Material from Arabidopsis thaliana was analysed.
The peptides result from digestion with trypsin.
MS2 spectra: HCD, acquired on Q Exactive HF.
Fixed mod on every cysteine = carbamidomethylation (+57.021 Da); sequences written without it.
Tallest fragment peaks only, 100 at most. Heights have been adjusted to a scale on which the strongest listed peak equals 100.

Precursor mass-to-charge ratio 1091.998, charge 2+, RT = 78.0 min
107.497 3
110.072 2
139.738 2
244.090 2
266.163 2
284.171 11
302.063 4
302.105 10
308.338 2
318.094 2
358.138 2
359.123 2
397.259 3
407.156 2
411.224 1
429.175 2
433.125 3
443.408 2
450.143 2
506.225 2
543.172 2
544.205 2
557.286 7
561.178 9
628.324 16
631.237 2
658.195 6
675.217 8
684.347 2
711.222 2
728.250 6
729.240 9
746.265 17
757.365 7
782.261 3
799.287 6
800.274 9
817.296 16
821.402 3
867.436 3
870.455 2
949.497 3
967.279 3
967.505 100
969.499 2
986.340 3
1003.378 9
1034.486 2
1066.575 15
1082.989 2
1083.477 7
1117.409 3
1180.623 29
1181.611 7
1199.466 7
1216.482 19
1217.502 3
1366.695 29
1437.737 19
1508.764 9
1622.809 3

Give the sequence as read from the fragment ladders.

The precursor has m/z 1091.998 and charge 2+, which gives a neutral mass of 2181.981 Da.

Beginning at water plus a proton (19.018), read the y ions from the C-terminus:
y2 284.171: +265.153 = possibly H + K (order not shown)
y3 397.259: +113.088 = L/I
y4 557.286: +160.027 = C(+57.02)
y5 628.324: +71.038 = A
y6 757.365: +129.041 = E
y7 870.455: +113.090 = L/I
y8 967.505: +97.050 = P
y9 1066.575: +99.070 = V
y10 1180.623: +114.048 = N
y11 1366.695: +186.072 = W
y12 1437.737: +71.042 = A
y13 1508.764: +71.027 = A
y14 1622.809: +114.045 = N
Between the last y ion and the whole peptide (MH+): 560.18 = an unread stretch

Reading from the N-terminal end, the b series starts at a proton (1.007):
b(n) 318.094: +317.087 = an unread stretch
b(n) 433.125: +115.031 = D
b(n) 561.178: +128.053 = Q
b(n) 675.217: +114.039 = N
b(n) 746.265: +71.048 = A
b(n) 817.296: +71.031 = A
b(n) 1003.378: +186.082 = W
b(n) 1117.409: +114.031 = N
b(n) 1216.482: +99.073 = V

Result: {317.087}DQNAAWNVPLEACL{265.153}, incomplete where a mass is shown. L = Leu or Ile.

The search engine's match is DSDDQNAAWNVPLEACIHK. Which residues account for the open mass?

DSD accounts for the 317.087 gap (calc. 317.086).
HK accounts for the 265.153 gap (calc. 265.154).
Total: 2181.975 Da calculated, 2181.981 Da from the precursor.

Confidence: 0.99
Annotation: {"110.072": "H immonium", "266.163": "y2-H2O+", "284.171": "y2+", "318.094": "b3+", "358.138": "int(DQN)", "359.123": "int(DDQ)", "397.259": "y3+", "411.224": "int(PLEA)", "429.175": "int(DQNA)", "433.125": "b4+", "543.172": "b5-H2O+", "557.286": "y4+", "561.178": "b5+", "628.324": "y5+", "658.195": "b6-NH3+", "675.217": "b6+", "728.250": "b7-H2O+", "729.240": "b7-NH3+", "746.265": "b7+", "757.365": "y6+", "799.287": "b8-H2O+", "800.274": "b8-NH3+", "817.296": "b8+", "867.436": "y15-NH3++", "870.455": "y7+", "949.497": "y8-H2O+", "967.505": "y8+", "986.340": "b9-NH3+", "1003.378": "b9+", "1034.486": "y18++", "1066.575": "y9+", "1082.989": "precursor-H2O++", "1083.477": "precursor-NH3++", "1117.409": "b10+", "1180.623": "y10+", "1199.466": "b11-NH3+", "1216.482": "b11+", "1366.695": "y11+", "1437.737": "y12+", "1508.764": "y13+", "1622.809": "y14+"}